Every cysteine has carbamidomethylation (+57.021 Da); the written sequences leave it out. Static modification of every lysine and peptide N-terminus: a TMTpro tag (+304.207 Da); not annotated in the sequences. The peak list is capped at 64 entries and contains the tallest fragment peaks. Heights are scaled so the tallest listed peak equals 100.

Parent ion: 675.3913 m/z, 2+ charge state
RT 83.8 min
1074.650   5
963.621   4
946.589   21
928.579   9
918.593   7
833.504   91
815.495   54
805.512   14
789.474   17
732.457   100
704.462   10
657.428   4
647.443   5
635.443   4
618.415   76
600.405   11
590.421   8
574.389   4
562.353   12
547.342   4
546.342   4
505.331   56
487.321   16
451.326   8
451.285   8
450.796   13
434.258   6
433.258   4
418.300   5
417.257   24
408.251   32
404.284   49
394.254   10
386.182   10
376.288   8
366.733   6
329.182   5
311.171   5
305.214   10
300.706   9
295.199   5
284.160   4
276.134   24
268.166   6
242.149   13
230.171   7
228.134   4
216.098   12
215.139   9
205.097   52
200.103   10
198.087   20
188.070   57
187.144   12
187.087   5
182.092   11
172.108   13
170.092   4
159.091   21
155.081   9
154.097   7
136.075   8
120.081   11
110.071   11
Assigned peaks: y1 at 205.10, y2 at 276.13, b1 at 404.28, b2 at 505.33, b3 at 618.42, b4 at 732.46, b5 at 833.50, b6 at 946.59, b7 at 1074.65, y1-H2O at 187.09, y3-H2O at 386.18, b2-H2O at 487.32, b3-H2O at 600.41, b5-H2O at 815.50, b6-H2O at 928.58, a1 at 376.29, a3 at 590.42, a4 at 704.46, a5 at 805.51, a6 at 918.59, internal-QA-CO at 172.11, internal-TL-CO at 187.14, internal-NT-H2O at 198.09, internal-QA at 200.10, internal-TL at 215.14, internal-NT at 216.10, internal-LN at 228.13, internal-LQ at 242.15, internal-TLN-H2O at 311.17, internal-TLN at 329.18, imm W at 159.09, cleaved tag at 305.21
Call: VTLNTLQAW
ID confidence: secure, 99%
Intensity explained: 70%
Protein: Chromatin assembly factor 1 subunit B (CHAF1B, Q13112)
Location: 484-492
Taxon: Homo sapiens
Neutral mass: 1348.768 Da
Termini: one end was not made by the enzyme
Residues the ladder does not order: none

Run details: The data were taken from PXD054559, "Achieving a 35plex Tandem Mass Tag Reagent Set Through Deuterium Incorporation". Species: Homo sapiens. Recorded for this sample: material: cells. Enzymatic digestion was performed using trypsin. The technique used to fragment the peptides was HCD.